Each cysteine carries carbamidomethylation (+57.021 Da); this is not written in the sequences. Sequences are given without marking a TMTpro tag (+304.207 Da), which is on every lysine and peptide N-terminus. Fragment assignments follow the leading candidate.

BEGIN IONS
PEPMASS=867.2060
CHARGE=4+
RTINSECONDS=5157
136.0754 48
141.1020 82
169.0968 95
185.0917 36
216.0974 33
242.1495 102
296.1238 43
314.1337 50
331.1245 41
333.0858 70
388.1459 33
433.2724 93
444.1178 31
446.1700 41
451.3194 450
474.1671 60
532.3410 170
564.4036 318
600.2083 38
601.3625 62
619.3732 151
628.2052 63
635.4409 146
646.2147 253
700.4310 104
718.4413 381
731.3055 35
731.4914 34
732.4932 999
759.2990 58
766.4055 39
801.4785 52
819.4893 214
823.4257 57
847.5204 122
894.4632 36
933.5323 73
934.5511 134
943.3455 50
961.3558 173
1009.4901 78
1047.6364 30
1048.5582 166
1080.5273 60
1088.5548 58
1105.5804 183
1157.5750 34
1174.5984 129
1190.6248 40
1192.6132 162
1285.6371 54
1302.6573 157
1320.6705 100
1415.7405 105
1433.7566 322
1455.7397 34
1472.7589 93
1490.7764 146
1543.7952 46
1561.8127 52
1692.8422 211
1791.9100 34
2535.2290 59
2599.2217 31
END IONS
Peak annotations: [(732.4932, "y4"), (451.3194, "y1"), (718.4413, "b4"), (1433.7566, "b11"), (564.4036, "y2"), (646.2147, "internal PSECGD"), (819.4893, "b5"), (1692.8422, "y13"), (1105.5804, "b8"), (532.3410, "b2"), (1048.5582, "b7"), (1192.6132, "b9"), (1302.6573, "b10-18"), (619.3732, "b3"), (1490.7764, "b12"), (635.4409, "y3"), (934.5511, "y6"), (1174.5984, "b9-18"), (847.5204, "y5"), (1415.7405, "b11-18"), (700.4310, "b4-18"), (242.1495, "internal QL"), (1320.6705, "b10"), (169.0968, "internal PA"), (433.2724, "b1"), (1472.7589, "b12-18"), (141.1020, "internal PA-28"), (933.5323, "b6"), (333.0858, "internal CGD"), (601.3625, "b3-18"), (474.1671, "internal PSEC"), (1088.5548, "b8-17"), (1561.8127, "b13"), (801.4785, "b5-18"), (314.1337, "internal PSE"), (1543.7952, "b13-18"), (296.1238, "internal PSE-18"), (331.1245, "internal TND"), (446.1700, "internal CGDL"), (185.0917, "internal PS"), (1791.9100, "y14"), (216.0974, "internal TN"), (388.1459, "internal TNDG"), (1047.6364, "y7")]
Proposed peptide: QVSVTNDGSQLGALVPSECGDLSDPALK (high)
Formula: C135[13C]14H247N35[15N]4O52S; Monoisotopic mass: 3464.7954 Da; Error: -0.1 ppm; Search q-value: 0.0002; From protein: IQ motif and SEC7 domain-containing protein 1 (Iqsec1, A0A0G2JUG7); Taxon: Rattus norvegicus; Observed mass: 3464.795 Da; Residues the ladder does not order: P16-D21

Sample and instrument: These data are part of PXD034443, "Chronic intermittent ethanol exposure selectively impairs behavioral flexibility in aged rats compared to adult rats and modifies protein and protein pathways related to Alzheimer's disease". Sample species: Rattus norvegicus. Peptides were generated by digestion with trypsin. Acquisition was done on Q Exactive HF.